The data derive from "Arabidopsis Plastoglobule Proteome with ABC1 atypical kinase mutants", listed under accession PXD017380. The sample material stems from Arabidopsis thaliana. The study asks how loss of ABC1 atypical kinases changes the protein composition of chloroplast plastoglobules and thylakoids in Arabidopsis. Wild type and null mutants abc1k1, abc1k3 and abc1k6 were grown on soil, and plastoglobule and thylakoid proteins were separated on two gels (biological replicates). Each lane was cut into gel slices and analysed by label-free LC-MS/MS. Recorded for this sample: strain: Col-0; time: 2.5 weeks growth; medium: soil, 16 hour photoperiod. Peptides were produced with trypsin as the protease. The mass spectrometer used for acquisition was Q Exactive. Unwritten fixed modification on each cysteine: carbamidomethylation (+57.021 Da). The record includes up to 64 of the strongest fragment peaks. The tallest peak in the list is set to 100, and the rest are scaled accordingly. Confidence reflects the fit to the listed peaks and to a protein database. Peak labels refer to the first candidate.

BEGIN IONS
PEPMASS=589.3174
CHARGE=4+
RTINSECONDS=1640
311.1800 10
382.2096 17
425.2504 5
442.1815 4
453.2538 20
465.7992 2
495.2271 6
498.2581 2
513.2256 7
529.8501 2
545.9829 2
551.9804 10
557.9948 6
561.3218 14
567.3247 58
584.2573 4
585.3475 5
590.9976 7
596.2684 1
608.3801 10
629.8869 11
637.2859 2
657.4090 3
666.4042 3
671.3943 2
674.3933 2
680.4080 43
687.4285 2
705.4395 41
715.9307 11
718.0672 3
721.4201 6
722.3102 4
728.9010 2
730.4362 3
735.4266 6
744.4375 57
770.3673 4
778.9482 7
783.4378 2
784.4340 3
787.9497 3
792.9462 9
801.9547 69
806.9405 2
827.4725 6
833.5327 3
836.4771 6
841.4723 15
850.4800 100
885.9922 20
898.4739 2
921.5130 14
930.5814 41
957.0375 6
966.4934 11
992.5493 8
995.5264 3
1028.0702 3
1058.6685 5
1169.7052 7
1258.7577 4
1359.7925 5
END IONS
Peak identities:
850.4800 y17^2
801.9547 y16^2
567.3247 y17^3
744.4375 y15^2
680.4080 y13^2
705.4395 y7
930.5814 y9
885.9922 y18^2
382.2096 internal PAAAA
841.4723 y17-H2O^2
921.5130 y19^2
629.8869 y12^2
715.9307 y14^2
608.3801 y6
792.9462 y16-H2O^2
992.5493 y21^2
1169.7052 y11-H2O
590.9976 y18^3
513.2256 b6
957.0375 y20^2
735.4266 y15-H2O^2
495.2271 b6-H2O
1359.7925 y13
585.3475 y11-H2O^2
1058.6685 y10
584.2573 b7
1258.7577 y12
718.0672 y23^3
1028.0702 y22^2
833.5327 y8
465.7992 y9^2
637.2859 b8-H2O
529.8501 y10^2
671.3943 y13-H2O^2
Proposed peptides:
1. DSPAAAAAPDGATAT[+27.9949]KPKPPPIGPK - leaning
2. DSPAAAAAPDGATATK[+27.9949]PKPPPIGPK - doubtful
Positional isomers that this scan does not fully resolve.